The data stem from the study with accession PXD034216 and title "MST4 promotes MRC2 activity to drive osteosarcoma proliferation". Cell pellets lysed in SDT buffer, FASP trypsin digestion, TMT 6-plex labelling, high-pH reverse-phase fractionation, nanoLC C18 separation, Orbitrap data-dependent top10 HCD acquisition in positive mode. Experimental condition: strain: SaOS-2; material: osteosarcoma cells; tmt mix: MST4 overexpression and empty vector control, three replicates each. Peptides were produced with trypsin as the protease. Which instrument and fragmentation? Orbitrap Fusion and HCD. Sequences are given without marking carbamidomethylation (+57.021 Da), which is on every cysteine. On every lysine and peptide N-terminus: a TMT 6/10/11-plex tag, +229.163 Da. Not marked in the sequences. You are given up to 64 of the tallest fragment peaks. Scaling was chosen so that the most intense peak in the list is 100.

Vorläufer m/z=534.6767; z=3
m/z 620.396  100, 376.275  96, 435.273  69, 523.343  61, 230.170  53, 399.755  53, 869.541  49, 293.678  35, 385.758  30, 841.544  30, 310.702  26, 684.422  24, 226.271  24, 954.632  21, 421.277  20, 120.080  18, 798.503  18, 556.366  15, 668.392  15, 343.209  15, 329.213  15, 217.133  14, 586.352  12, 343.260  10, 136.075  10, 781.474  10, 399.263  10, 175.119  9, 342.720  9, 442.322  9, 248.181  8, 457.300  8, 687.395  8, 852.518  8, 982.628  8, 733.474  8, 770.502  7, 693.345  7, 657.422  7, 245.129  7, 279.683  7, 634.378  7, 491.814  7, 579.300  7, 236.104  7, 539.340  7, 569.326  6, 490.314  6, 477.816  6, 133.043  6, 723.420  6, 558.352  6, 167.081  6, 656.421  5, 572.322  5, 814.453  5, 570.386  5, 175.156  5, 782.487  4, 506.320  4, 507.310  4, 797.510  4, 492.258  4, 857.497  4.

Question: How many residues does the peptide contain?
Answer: 10 amino acid residues.

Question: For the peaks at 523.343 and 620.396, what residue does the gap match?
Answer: The spacing of 97.053 matches proline (P), whose residue mass is 97.053.

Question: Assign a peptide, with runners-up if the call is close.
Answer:
- RAEVLALPFK (prob. 0.99)

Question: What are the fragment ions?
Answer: {"120.080": "F immonium", "217.133": "int. PF-CO", "230.170": "tag ion", "245.129": "int. PF", "293.678": "b3^2+", "310.702": "y3^2+", "343.209": "b4^2+", "376.275": "y1", "399.755": "b5^2+", "435.273": "b6^2+", "491.814": "b7^2+", "506.320": "y2-NH3", "523.343": "y2", "558.352": "a3", "569.326": "b3-NH3", "586.352": "b3", "620.396": "y3", "668.392": "b4-NH3", "733.474": "y4", "770.502": "a5", "781.474": "b5-NH3", "798.503": "b5", "841.544": "a6", "852.518": "b6-NH3", "869.541": "b6", "954.632": "a7", "982.628": "b7"}